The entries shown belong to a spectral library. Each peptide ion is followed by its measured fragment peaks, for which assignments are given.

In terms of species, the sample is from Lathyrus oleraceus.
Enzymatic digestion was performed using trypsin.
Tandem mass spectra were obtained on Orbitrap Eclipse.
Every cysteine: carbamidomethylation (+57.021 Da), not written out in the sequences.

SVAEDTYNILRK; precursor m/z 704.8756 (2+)
129.102/11% <y1-H2O>
136.076/13% <immonium Y>
143.118/12% <internal-VA-CO>
159.113/100% <a2>
171.113/9% <internal-VA>
175.119/15%
187.108/37% <b2>
201.087/14% <internal-AE>
226.083/10%
258.146/26% <b3>
303.215/10% <y2>
316.115/11% <internal-AED>
340.127/13%
416.302/9% <y3>
432.205/9%
444.223/19%
511.787/12% <y8++>
529.386/11% <y4>
576.310/17% <y9++>
607.282/10%
611.829/75% <y10++>
623.356/13%
643.427/23% <y5>
650.333/14%
661.362/13% <y11++>
694.394/15%
806.315/13%
806.492/31% <y6>
823.435/19%
890.420/33%
907.541/42% <y7>
920.406/15%
938.462/42%
951.471/23%
977.449/9%
1022.566/62% <y8>
1064.477/15%
1151.600/38% <y9>
1222.648/66% <y10>
1238.537/17%
Confidence in the match: almost certain

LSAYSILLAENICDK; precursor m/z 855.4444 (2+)
120.081/39%
129.102/35% <y1-H2O>
136.076/62% <immonium Y>
147.113/23% <y1>
173.128/26% <a2>
183.113/24% <b2-H2O>
199.180/33% <internal-IL-CO>
201.123/29% <b2>
207.112/25%
227.176/20% <internal-IL>
254.150/62% <b3-H2O>
407.226/23%
422.171/56% <y3>
436.255/30%
486.235/21%
504.245/25% <b5-H2O>
535.258/21% <y4>
635.334/19% <b6>
649.302/37% <y5>
744.393/29%
745.392/30%
778.344/38% <y6>
849.380/100% <y7>
869.453/20%
870.466/20%
876.501/23%
940.500/26%
941.502/28%
962.463/83% <y8>
963.466/86% <y8 isotope>
1054.582/24%
1075.551/63% <y9>
1076.550/92%
1089.564/19%
1090.626/25%
1155.633/29%
1189.634/42%
1275.668/32% <y11>
1276.667/78%
1356.757/25%
Confidence in the match: almost certain